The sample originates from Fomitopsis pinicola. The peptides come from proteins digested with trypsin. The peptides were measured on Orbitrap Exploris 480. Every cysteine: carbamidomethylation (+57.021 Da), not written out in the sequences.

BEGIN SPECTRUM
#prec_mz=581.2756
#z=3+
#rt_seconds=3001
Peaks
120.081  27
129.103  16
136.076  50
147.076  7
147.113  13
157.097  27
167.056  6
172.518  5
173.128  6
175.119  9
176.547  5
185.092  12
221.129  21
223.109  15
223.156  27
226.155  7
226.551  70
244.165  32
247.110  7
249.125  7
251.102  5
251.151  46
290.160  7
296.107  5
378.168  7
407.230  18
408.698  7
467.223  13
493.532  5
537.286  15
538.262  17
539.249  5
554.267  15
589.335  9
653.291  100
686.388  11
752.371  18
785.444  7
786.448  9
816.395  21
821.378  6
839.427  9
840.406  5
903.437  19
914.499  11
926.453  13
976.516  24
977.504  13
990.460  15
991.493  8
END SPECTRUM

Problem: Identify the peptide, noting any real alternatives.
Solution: HITDADVSSYVM(+15.99)YPK (0.99)

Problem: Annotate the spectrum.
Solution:
653.291	b6
136.076	Imm-Y
251.151	b2
244.165	y2
223.156	a2
816.395	y6
903.437	y7
407.230	y3
538.262	b5
129.103	y1-H2O
554.267	y4
990.460	y8
223.109	internal SY-CO
467.223	b4
147.113	y1
589.335	y5-CH4SO
839.427	y7-CH4SO
226.155	y2-H2O
247.110	internal VM(+15.99)
408.698	y6^2+
821.378	b8-H2O
251.102	internal SY

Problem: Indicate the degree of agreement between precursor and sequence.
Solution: m/z calculated: 581.2749. Resulting error: +1.2 ppm.

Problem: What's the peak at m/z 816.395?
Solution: Identity of m/z 816.395: y6 - the last 6 residues (YVMYPK), charge 1+.

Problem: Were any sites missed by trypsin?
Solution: Missed cleavages: none.